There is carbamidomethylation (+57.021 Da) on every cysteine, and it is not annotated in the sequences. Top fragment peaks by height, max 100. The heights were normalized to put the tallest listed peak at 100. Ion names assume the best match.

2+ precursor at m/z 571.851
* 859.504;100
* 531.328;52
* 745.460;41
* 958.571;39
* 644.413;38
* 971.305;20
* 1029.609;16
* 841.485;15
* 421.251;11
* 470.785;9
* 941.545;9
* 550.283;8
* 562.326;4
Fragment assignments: y(5) at 531.328; y(6) at 644.413; y(7) at 745.460; y(8) at 859.504; y(9) at 958.571; y(10) at 1029.609; y(8)-H2O at 841.485; y(8)-H2O++ at 421.251; y(9)-NH3 at 941.545; y(9)-H2O++ at 470.785
What it could be:
1. LAVNTIGSLVR (confidence 0.99)
Modifications: none
Theoretical neutral mass: 1141.6819 Da
Matched intensity: 91%
Cleavages seen: 6 of 10
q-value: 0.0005
Measured neutral mass: 1141.687 Da

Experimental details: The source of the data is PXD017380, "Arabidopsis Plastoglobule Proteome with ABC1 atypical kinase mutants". The biological source of the sample is Arabidopsis thaliana. Conditions of this sample: strain: Col-0; time: 2.5 weeks growth; medium: soil, 16 hour photoperiod. Protease: trypsin. MS instrument: Q Exactive.